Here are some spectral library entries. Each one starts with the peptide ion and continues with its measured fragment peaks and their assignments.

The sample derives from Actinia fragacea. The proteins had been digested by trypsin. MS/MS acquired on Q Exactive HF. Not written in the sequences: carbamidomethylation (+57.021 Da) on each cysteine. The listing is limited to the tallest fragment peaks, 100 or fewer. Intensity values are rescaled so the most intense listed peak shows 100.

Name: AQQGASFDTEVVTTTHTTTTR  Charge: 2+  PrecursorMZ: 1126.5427
152.189:15.8;
159.487:18.8;
160.437:14.9;
195.934:20.6;
200.102:41.1 "b2";
204.086:20.1;
204.488:20.4;
223.961:18.1;
259.661:18.9;
270.001:17.2;
303.774:20.9;
341.867:17.4;
418.939:18.2;
456.218:24.4 "b5";
716.364:26.3 "y6";
801.600:18.5;
817.414:29.2 "y7";
832.408:18.6;
962.952:22.3 "y18^2";
1017.986:20.7 "y19-18^2";
1019.506:100.0 "y9";
1027.483:20.4;
1100.008:23.0;
1104.514:20.8;
1108.514:25.3;
1117.527:39.7 "precursor-18^2";
1118.570:76.2 "y10";
1217.643:35.6 "y11";
1346.676:38.1 "y12";
1447.723:53.1 "y13";
1562.749:56.3 "y14";
1709.826:38.8 "y15";
1797.842:33.2;
2035.965:24.3 "y19-17"
Posterior probability: 0.99

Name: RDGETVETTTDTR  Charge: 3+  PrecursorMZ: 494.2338
101.071:4.3;
102.055:41.7 "imm. E";
102.059:3.7;
104.053:14.5;
110.071:8.3;
120.080:6.2;
126.055:4.8;
129.065:10.0;
129.102:74.8;
130.049:9.1;
130.086:18.6;
136.075:9.2;
147.076:10.6;
147.112:25.4;
167.081:15.0;
173.128:13.1;
175.107:5.3;
175.118:13.7 "y1";
181.096:5.7;
185.091:9.6;
189.086:5.0;
191.117:5.6;
195.076:28.8;
195.112:4.3;
201.105:5.3;
201.122:7.2;
203.102:7.7;
210.806:5.7;
213.086:28.6;
217.081:5.7;
226.154:47.0;
231.097:45.8;
240.133:4.3;
241.081:27.7;
258.144:6.0;
259.092:14.3;
266.112:4.5;
271.121:7.4 "b5-18^2";
274.680:16.7;
276.166:92.6 "y2";
279.136:4.6;
323.207:23.7;
329.660:7.2 "b6^2";
337.688:19.9;
338.133:4.1;
377.202:11.9;
391.191:12.4 "y3";
394.180:4.0 "b7^2";
401.905:9.7;
407.909:57.5;
450.262:5.4;
451.301:5.5;
458.197:29.5 "b4";
463.220:3.9;
466.188:6.6;
473.786:4.3;
476.270:6.3;
484.730:7.5;
487.934:7.3;
492.239:25.9 "y4";
514.308:12.7;
515.218:8.5;
531.250:10.0 "a5";
538.309:11.1;
541.234:36.1 "b5-18";
547.313:5.4;
548.351:11.2;
559.244:88.0 "b5";
562.835:34.3;
577.316:10.4;
593.287:29.1 "y5";
602.354:6.4;
602.858:6.9;
604.267:5.0;
605.266:6.7;
611.360:100.0;
614.286:5.5;
630.318:27.1 "a6";
640.302:4.0 "b6-18";
641.335:4.6;
650.305:3.9;
658.312:52.4 "b6";
674.368:35.8;
694.332:37.5 "y6";
709.315:3.7;
753.408:4.4;
758.326:4.0;
759.361:12.2 "a7";
770.371:4.7;
787.356:38.8 "b7";
805.364:19.4 "y7-18";
823.376:31.9 "y7";
835.404:3.8;
855.382:5.8;
870.392:4.6 "b8-18";
881.500:3.8;
899.514:45.2;
946.561:3.9;
1075.609:4.6;
1124.664:4.2
Posterior probability: 0.99

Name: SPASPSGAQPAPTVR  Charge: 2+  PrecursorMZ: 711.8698
135.499:5.5;
136.075:6.0;
136.565:5.9;
149.112:5.5;
150.654:5.3;
152.709:6.3;
157.096:16.5 "a2";
185.091:22.6 "b2";
238.118:18.9 "b3-18";
256.128:32.7 "b3";
291.213:5.3;
315.165:10.5 "a4";
325.149:14.2 "b4-18";
343.160:21.7 "b4";
395.397:6.8;
472.285:8.8 "y4";
491.748:6.0;
540.789:11.3 "y11^2";
584.303:10.8 "y12^2";
598.629:5.7;
636.605:7.0;
640.375:54.0 "y6";
658.803:6.5;
693.850:6.7;
702.862:8.4 "precursor-18^2";
721.672:6.3;
746.684:7.1;
768.429:13.6 "y7";
896.490:9.5 "y9";
975.822:5.5;
983.520:18.8 "y10";
1080.574:100.0 "y11";
1167.603:19.2 "y12";
1238.639:11.4 "y13";
1356.926:7.8;
1360.571:6.0
Posterior probability: 0.99

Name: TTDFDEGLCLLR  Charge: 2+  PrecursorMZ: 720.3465
101.071:8.9;
102.055:15.3 "imm. E";
110.071:7.9;
110.160:6.3;
120.081:22.4 "imm. F";
129.102:23.2;
130.086:27.6;
133.060:6.9;
136.075:16.4;
147.112:9.8;
147.618:5.5;
148.333:5.7;
156.221:5.9;
157.097:18.8;
159.017:5.6;
160.209:6.3;
171.076:18.3;
171.112:17.9;
173.529:5.8;
175.107:31.7 "a2";
175.118:28.8 "y1";
177.060:6.2;
185.091:20.8 "b2-18";
187.763:5.8;
189.085:7.1;
191.084:6.7;
199.180:7.3;
200.139:10.0;
201.123:8.4;
203.102:29.5 "b2";
215.138:17.0;
217.081:8.3;
217.762:6.1;
219.079:12.5;
229.117:7.2;
231.097:6.8;
235.107:10.6;
239.176:7.6;
240.133:10.9;
243.133:28.7;
256.091:6.4;
258.144:17.5;
263.138:100.0;
265.573:5.6;
270.144:14.5;
270.181:6.7;
288.201:10.9 "y2";
300.117:38.6 "b3-18";
309.154:39.4;
314.169:43.4;
318.128:23.4 "b3";
327.165:55.5;
345.175:23.3;
352.876:6.1;
353.216:10.4;
399.259:8.6;
401.285:11.8 "y3";
409.957:6.1;
412.253:24.9;
413.238:7.0;
422.238:8.6;
423.221:17.0;
427.253:21.3;
430.263:31.4;
437.201:6.2;
440.248:32.0;
483.893:5.4;
485.977:5.6;
528.358:6.4;
540.339:8.1;
561.315:15.7 "y4";
674.399:11.1 "y5";
700.404:21.0;
731.418:62.5 "y6";
787.439:32.0;
842.448:7.4 "y7-18";
860.461:50.4 "y7";
900.523:44.8;
908.468:12.3;
975.491:61.7 "y8";
987.436:7.6;
1013.604:39.5;
1022.506:28.2;
1074.745:6.7;
1076.499:10.6;
1121.572:17.5;
1122.558:49.4 "y9";
1126.676:8.4;
1237.583:63.1 "y10";
1250.619:11.2;
1338.636:7.4 "y11";
1444.437:7.6
Posterior probability: 0.99